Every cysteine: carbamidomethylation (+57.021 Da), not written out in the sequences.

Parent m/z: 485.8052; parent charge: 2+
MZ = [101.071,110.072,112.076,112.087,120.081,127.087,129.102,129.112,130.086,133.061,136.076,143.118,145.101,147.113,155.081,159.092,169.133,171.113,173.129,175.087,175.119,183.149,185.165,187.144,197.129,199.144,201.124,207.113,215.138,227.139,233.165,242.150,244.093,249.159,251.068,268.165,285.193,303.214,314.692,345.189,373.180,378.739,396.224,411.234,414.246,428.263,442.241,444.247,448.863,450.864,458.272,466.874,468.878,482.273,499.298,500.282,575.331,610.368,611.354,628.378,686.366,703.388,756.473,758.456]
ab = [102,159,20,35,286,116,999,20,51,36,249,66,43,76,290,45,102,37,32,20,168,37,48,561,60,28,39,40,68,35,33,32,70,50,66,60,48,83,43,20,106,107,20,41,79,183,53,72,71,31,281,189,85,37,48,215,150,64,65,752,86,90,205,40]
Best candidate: TIKPLDRK
Est. probability: 95%
Elemental formula: C43H79N13O12
Precursor error: -1.3 ppm
Intensity explained: 43%
Bond coverage: 4 of 7
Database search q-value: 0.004
Protein's organism: Homo sapiens
Peptide ends: one end was not made by the enzyme
Order not shown by the fragments: T1-I2, P4-D6
Fragment matches: {"129.10": "y1-H2O+", "628.38": "y5+", "187.14": "a2+", "756.47": "y6+", "378.74": "y6++", "303.21": "y2+", "147.11": "y1+", "215.14": "b2+", "611.35": "y5-NH3+", "610.37": "y5-H2O+", "197.13": "b2-H2O+", "130.09": "y1-NH3+", "314.69": "y5++", "482.27": "int. PLDR", "112.09": "immonium R-NH3", "129.11": "immonium R"}

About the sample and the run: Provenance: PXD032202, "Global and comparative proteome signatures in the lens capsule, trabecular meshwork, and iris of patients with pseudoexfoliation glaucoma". The sample originates from Homo sapiens. Conditions of this sample: clinical group: pseudoexfoliation glaucoma. Proteolytic enzyme: trypsin. Which instrument and fragmentation? Q Exactive and HCD.